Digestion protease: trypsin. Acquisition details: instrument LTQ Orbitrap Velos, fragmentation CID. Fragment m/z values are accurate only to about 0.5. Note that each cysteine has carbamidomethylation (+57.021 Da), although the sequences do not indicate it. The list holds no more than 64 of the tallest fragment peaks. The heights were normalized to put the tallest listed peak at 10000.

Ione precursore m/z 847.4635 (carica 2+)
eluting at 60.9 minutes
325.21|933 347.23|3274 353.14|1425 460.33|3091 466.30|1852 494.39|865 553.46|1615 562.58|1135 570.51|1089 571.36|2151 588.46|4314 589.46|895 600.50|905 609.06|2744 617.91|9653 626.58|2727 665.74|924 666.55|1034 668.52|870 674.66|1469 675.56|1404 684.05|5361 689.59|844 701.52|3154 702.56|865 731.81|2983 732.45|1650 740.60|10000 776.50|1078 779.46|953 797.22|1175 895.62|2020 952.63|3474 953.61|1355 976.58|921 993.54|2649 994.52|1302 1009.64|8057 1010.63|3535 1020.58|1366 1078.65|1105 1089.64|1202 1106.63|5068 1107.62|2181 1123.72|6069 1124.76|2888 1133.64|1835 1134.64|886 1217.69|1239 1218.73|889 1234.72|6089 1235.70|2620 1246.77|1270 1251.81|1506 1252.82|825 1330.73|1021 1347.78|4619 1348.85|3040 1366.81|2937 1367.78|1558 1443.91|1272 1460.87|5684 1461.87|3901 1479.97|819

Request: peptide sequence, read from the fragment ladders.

For the precursor at m/z 847.4635 in charge state 2+, the neutral mass is 1692.912 Da.

From a start of water plus a proton (19.018), the y ions read from the C-terminal end:
y 347.23: +328.21 = an unresolved gap
y 460.33: +113.10 = L/I
y 588.46: +128.13 = K/Q
y 701.52: +113.06 = L/I
y 895.62: +194.10 = a gap that fits G + H, or P + P (order open)
y 952.63: +57.01 = G
y 1009.64: +57.01 = G
y 1123.72: +114.08 = N
y 1251.81: +128.09 = K/Q
y 1366.81: +115.00 = D
y 1479.97: +113.16 = L/I
Between the last y ion and the whole peptide (MH+): 213.95 = a gap that fits D + V, or L/I + T (order open)

b fragments, read from the N-terminus, starting with one proton (1.007):
b 571.36: +570.35 = an unresolved gap
b 993.54: +422.18 = an unresolved gap
b 1106.63: +113.09 = L/I
b 1234.72: +128.09 = K/Q
b 1347.78: +113.06 = L/I
b 1460.87: +113.09 = L/I
The last b ion falls 215.04 short of MH+ minus water, which corresponds to a gap that fits K/Q + S, or N + T (order open)

These singly charged ions give only part of the sequence: (213.95 Da)LD(K/Q)NGG(194.10 Da)L(K/Q)LL(215.04 Da). Any L could be I.

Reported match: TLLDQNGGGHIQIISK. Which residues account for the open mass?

213.95 Da is TL, whose residues add up to 214.132.
194.10 Da is GH, whose residues add up to 194.080.
215.04 Da is SK, whose residues add up to 215.127.
Its calculated mass is 1692.916 Da, and the precursor gives 1692.912.

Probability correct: 0.99
Peak identities: 347.23: y3 | 460.33: y4 | 588.46: y5 | 701.52: y6 | 895.62: y8 | 952.63: y9 | 1009.64: y10 | 1123.72: y11 | 562.58: y11²⁺ | 1251.81: y12 | 626.58: y12²⁺ | 1366.81: y13 | 684.05: y13²⁺ | 1479.97: y14 | 740.60: y14²⁺ | 797.22: y15²⁺ | 571.36: b5 | 993.54: b10 | 1106.63: b11 | 1234.72: b12 | 617.91: b12²⁺ | 1347.78: b13 | 1460.87: b14 | 570.51: y5-H2O | 668.52: b6-NH3 | 976.58: b10-NH3 | 1089.64: b11-NH3 | 1217.69: b12-NH3 | 1330.73: b13-NH3 | 1443.91: b14-NH3 | 1078.65: a11 | 553.46: b5-H2O or y11-H2O²⁺ | 589.46: y5 13C | 702.56: y6 13C | 953.61: y9 13C | 994.52: b10 13C | 1010.63: y10 13C | 1107.62: b11 13C | 1124.76: y11 13C | 1218.73: b12-NH3 13C | 1235.70: b12 13C | 1252.82: y12 13C | 1348.85: b13 13C | 1367.78: y13 13C | 1461.87: b14 13C